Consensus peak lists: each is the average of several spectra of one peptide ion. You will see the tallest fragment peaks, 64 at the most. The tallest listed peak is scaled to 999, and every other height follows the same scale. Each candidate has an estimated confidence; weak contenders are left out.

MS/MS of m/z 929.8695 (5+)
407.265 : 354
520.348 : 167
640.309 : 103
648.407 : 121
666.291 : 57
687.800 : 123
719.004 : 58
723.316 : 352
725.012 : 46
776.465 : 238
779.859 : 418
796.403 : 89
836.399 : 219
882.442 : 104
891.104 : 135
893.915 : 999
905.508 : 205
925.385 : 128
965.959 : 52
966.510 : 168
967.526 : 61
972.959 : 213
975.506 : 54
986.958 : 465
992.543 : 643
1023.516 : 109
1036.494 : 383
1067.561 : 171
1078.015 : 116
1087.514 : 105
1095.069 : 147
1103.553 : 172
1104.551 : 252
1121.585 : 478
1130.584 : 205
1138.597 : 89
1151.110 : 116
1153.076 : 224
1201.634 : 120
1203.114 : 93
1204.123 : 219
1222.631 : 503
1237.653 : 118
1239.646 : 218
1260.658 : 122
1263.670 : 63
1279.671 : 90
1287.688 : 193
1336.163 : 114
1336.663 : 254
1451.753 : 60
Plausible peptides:
#1 TTYYHQMPSHQAIIDWVTATGLRPWLQDLTESEQQLFLK (firm)
Calculated monoisotopic mass: 4644.3111 Da; Matched intensity: 73%; Bonds covered: 21 of 38
Annotated peaks:
y3 407.265
y4 520.348
internal-PWLQD 640.309
y5 648.407
b5 666.291
b11²⁺ 687.800
b12²⁺ 723.316
b18³⁺ 725.012
y6 776.465
b13²⁺ 779.859
b14²⁺ 836.399
b23³⁺ 891.104
b15²⁺ 893.915
y7 905.508
b7 925.385
y8-NH3 975.506
b16²⁺ 986.958
y8 992.543
b17²⁺ 1036.494
y27³⁺ 1067.561
b18-H2O²⁺ 1078.015
y9-NH3 1104.551
y9 1121.585
y19²⁺ 1151.110
y20²⁺ 1201.634
y10 1222.631
y22²⁺ 1287.688
b23²⁺ 1336.163
b23²⁺ 13C 1336.663

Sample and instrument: The sample is from Escherichia coli. Method used for fragmentation: HCD.